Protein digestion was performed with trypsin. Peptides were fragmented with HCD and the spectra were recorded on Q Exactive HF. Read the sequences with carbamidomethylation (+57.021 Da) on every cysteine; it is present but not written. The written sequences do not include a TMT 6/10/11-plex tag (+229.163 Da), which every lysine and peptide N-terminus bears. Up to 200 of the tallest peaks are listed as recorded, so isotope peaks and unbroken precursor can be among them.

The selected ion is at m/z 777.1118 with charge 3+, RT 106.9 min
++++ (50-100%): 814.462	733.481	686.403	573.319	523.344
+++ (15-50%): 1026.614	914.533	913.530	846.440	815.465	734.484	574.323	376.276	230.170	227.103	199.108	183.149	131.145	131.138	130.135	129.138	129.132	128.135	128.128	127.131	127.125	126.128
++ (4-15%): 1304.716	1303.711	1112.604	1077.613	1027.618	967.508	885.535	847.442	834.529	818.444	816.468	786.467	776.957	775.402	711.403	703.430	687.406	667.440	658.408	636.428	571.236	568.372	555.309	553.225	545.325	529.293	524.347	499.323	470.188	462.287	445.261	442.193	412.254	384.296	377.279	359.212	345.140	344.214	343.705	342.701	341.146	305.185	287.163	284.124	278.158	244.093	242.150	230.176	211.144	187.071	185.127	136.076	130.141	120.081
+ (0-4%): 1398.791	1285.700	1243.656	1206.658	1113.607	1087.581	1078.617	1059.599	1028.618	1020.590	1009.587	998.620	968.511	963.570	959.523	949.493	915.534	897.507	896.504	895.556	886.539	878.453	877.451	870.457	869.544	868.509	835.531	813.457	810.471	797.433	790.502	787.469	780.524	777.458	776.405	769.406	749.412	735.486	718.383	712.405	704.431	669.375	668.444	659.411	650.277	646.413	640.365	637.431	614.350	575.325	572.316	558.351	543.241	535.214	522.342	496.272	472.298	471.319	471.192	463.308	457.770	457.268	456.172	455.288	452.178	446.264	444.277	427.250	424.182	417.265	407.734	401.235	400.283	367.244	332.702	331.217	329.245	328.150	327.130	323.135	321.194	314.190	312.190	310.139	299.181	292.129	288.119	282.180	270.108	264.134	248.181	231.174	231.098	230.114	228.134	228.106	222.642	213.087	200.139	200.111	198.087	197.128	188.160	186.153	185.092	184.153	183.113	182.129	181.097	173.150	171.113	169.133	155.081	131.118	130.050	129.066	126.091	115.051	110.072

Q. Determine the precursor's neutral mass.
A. 2328.314 Da, obtained as 3 × (m/z − 1.00728).

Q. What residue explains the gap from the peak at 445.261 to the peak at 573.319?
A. Measured gap 128.058 versus residue mass 128.059: a match to glutamine (Q).

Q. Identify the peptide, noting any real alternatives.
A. {"NTQIQVLPEGGETPIFK": "firm, 99%"}

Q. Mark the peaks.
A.
115.051  internal GG
120.081  imm F
126.128  reporter
127.125  reporter
127.131  reporter
128.128  reporter
128.135  reporter
129.132  reporter
129.138  reporter
130.135  reporter
130.141  reporter
131.138  reporter
131.145  reporter
171.113  internal TP-CO
181.097  internal TP-H2O
183.149  internal LP-CO
184.153  internal LP-CO iso1
187.071  internal EG
199.108  internal TP
200.111  internal TP iso1
200.139  internal QV-CO
211.144  internal LP
213.087  internal ET-H2O
227.103  internal PE
228.106  internal PE iso1
228.134  internal QV
230.114  internal TQ
230.170  cleaved tag
231.098  internal ET
231.174  cleaved tag iso1
242.150  internal QI
244.093  internal EGG
270.108  internal GET-H2O
284.124  internal PEG
288.119  internal GET
310.139  internal ETP-H2O
312.190  internal TPI
328.150  internal ETP
341.146  internal PEGG
344.214  b1
345.140  internal GGET
367.244  y4 2+
376.276  y1
377.279  y1 iso1
417.265  a2
427.250  b2-H2O
445.261  b2
446.264  b2 iso1
470.188  internal PEGGE
471.192  internal PEGGE iso1
523.344  y2
524.347  y2 iso1
545.325  a3
555.309  b3-H2O
571.236  internal PEGGET
573.319  b3
574.323  b3 iso1
575.325  b3 iso2
636.428  y3
637.431  y3 iso1
658.408  a4
659.411  a4 iso1
669.375  b4-NH3
686.403  b4
687.406  b4 iso1
733.481  y4
734.484  y4 iso1
735.486  y4 iso2
786.467  a5
787.469  a5 iso1
797.433  b5-NH3
813.457  y13-H2O 2+
814.462  b5
815.465  b5 iso1
816.468  b5 iso2
834.529  y5
835.531  y5 iso1
885.535  a6
886.539  a6 iso1
896.504  b6-NH3
897.507  b6-NH3 iso1
913.530  b6
914.533  b6 iso1
915.534  b6 iso2
963.570  y6
998.620  a7
1009.587  b7-NH3
1020.590  y7
1026.614  b7
1027.618  b7 iso1
1028.618  b7 iso2
1059.599  y8-H2O
1077.613  y8
1078.617  y8 iso1
1206.658  y9
1285.700  y10-H2O
1303.711  y10
1304.716  y10 iso1
1398.791  y11-H2O

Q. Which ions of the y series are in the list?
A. y1, y2, y3, y4, y5, y6, y7, y8, y9 and y10.

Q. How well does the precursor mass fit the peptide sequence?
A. The deviation from the calculated m/z of 777.1104 is +1.7 ppm.